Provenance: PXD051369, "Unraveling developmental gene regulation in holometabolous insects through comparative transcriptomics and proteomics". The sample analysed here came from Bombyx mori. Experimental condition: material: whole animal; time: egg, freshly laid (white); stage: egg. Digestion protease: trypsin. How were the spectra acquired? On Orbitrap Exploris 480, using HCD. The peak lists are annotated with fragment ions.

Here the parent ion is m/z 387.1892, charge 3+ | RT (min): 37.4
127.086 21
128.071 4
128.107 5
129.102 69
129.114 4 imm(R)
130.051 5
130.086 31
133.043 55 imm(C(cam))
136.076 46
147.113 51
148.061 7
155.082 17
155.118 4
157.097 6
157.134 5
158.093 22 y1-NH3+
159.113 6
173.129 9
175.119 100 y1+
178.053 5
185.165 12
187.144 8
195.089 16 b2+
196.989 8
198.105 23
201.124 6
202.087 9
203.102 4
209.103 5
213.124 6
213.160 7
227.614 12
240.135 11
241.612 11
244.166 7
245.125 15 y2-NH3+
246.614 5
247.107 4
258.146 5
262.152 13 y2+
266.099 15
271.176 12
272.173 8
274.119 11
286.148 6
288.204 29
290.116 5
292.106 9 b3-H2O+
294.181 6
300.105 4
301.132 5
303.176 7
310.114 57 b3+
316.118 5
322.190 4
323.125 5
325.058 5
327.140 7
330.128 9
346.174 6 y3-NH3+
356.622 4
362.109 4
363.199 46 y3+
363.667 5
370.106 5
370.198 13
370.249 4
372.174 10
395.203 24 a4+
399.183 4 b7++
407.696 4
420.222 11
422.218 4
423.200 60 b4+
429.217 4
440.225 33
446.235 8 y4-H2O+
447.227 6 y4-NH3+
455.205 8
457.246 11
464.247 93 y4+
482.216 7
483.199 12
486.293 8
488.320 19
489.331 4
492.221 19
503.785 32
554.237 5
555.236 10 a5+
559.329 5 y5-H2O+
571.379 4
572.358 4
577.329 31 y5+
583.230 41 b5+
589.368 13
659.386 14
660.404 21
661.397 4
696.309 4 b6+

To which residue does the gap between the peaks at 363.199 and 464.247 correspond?
For a gap of 101.048, the match is threonine (T), with residue mass 101.048.

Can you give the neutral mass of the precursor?
Multiplying (m/z − 1.00728) by 3 gives a neutral mass of 1158.546 Da.

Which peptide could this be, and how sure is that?
HGDIC(cam)ITTSR
Probability: 99%

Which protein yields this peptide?
Vitellogenin (VG, Q27309), residues 1711 to 1720 (shared; other genes: 1).

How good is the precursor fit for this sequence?
The theoretical value, m/z 387.1890, yields a relative error of +0.5 ppm.